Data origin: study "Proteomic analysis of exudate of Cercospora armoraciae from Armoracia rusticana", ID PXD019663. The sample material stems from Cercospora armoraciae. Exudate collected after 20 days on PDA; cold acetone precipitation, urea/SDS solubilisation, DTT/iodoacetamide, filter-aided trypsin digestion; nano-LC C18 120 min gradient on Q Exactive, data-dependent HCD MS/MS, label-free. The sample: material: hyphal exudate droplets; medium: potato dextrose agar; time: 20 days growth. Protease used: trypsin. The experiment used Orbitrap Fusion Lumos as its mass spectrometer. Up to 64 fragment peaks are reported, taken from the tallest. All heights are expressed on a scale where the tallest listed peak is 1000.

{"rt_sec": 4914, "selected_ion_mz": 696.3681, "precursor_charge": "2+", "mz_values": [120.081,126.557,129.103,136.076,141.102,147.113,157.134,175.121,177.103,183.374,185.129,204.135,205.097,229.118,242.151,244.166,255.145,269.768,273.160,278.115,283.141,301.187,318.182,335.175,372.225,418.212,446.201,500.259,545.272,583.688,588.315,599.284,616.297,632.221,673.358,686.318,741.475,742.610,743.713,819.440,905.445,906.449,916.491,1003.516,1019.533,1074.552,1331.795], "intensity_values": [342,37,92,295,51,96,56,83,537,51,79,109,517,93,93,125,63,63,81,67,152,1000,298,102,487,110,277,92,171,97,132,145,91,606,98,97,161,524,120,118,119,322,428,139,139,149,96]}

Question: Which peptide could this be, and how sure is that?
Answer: GFIASPANYVAPGK
Match confidence: firm
Runners-up: nothing close

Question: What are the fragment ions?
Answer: 120.081: F immonium | 129.103: y1-H2O | 136.076: Y immonium | 147.113: y1 | 157.134: int. IA-CO | 177.103: a2 | 185.129: int. IA | 204.135: y2 | 205.097: b2 | 278.115: int. NY | 283.141: int. PAN | 301.187: y3 | 318.182: b3 | 372.225: y4 | 446.201: int. PANY | 545.272: int. PANYV | 819.440: y8 | 916.491: y9 | 1003.516: y10 | 1074.552: y11

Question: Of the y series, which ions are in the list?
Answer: y1, y2, y3, y4, y8, y9, y10 and y11.

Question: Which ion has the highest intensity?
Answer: That's y3 at m/z 301.187, in other words the last 3 residues (PGK), charge 1+.